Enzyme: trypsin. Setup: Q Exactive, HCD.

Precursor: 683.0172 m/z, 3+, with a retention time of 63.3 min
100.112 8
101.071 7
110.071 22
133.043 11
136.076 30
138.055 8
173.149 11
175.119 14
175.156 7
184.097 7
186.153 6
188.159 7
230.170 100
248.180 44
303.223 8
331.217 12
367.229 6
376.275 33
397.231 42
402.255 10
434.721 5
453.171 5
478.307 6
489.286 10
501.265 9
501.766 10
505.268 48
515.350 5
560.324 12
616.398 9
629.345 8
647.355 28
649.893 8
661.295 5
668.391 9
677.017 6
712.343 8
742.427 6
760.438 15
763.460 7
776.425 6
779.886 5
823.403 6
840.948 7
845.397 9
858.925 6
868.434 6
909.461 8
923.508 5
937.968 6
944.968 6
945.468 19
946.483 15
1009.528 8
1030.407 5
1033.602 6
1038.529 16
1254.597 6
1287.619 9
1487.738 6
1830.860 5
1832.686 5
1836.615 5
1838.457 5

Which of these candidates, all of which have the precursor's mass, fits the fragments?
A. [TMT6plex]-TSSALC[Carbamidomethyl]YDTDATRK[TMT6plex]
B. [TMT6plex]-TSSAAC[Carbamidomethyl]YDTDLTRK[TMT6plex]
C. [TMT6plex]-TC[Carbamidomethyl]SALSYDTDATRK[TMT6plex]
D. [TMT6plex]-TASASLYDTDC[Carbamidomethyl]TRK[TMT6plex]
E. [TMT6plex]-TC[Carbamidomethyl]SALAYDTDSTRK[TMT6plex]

D
Per candidate, the matched b and y ions number 3 for A, 4 for B, 3 for C, 18 for D and 3 for E.

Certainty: fairly high
Ions assigned: 230.170 = cleaved tag; 505.268 = y6++; 397.231 = y4++; 376.275 = y1+; 136.076 = imm Y; 647.355 = b5+; 1038.529 = b8+; 760.438 = b6+; 331.217 = b1+; 560.324 = b4+; 133.043 = imm C(cam); 489.286 = b3+; 402.255 = b2+; 1287.619 = y8+; 616.398 = y3-NH3+; 303.223 = a1+; 1009.528 = y6+; 629.345 = b5-H2O+; 858.925 = y13++; 677.017 = precursor-H2O+++; 823.403 = y12++; 776.425 = y4-NH3+; 742.427 = b6-H2O+; 1254.597 = b10+; 1487.738 = y10+; 515.350 = y2-NH3+; 923.508 = b7+; 779.886 = y11++